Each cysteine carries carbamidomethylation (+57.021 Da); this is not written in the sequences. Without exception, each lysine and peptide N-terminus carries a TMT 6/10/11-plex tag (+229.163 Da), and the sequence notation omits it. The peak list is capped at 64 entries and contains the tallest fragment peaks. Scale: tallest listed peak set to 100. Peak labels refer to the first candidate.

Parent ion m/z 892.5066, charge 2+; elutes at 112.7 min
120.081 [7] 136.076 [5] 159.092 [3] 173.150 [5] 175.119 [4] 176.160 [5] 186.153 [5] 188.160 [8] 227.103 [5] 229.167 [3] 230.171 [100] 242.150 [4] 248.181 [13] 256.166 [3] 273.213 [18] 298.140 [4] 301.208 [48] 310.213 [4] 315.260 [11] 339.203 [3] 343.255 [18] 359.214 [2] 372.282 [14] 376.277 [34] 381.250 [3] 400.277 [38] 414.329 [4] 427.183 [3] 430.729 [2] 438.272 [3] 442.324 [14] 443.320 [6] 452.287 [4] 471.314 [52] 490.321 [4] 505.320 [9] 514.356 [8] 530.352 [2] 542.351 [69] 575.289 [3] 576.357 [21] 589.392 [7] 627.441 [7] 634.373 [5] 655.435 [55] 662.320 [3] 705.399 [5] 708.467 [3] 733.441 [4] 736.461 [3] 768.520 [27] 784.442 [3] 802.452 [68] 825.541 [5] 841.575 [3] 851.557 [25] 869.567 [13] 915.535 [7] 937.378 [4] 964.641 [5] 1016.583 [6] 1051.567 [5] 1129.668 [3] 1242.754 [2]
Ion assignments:
m/z 230.171: cleaved tag
m/z 376.277: y1+
m/z 343.255: b1+
m/z 442.324: b2+
m/z 315.260: a1+
m/z 589.392: b3+
m/z 120.081: imm. F
m/z 1051.567: b7+
m/z 634.373: y4+
m/z 733.441: y5+
m/z 414.329: a2+
m/z 490.321: y2+
m/z 736.461: b4+
m/z 708.467: a4+
Top candidate: LVFFAEDVGSNK
Certainty: probable
PTMs: only the fixed ones
Elemental formula: C77[13C]8H132N16[15N]2O23
Calculated monoisotopic mass: 1782.9922 Da
Mass error: +3.6 ppm
Matched intensity: 26%
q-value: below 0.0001
Protein match: Amyloid-beta precursor protein (App, P12023)
Protein positions: 688-699
Taxon: Mus musculus
Neutral mass: 1782.999 Da
Order not fixed by the main ion series: A5-D7, G9-S10
Probable second peptide in the scan: AVAALLTIPEAEK, 2+, precursor 892.55. Ions: b2+ 400.277, b3+ 471.314, y2+ 505.320, b4+ 542.351, y3+ 576.357, b5+ 655.435, y4+ 705.399, b6+ 768.520, y5+ 802.452, b7+ 869.567, y6+ 915.535, y7+ 1016.583, y8+ 1129.668, y9+ 1242.754

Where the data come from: Taxon: Mus musculus. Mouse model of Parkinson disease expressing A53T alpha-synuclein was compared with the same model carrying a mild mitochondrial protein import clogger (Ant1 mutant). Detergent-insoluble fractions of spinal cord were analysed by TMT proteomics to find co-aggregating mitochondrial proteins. Conditions of this sample: material: spinal cord, Triton X-100 insoluble fraction; extract: 0.5% Triton X-100 insoluble fraction. The sample was digested using trypsin. Analysis was carried out on Orbitrap Fusion Lumos.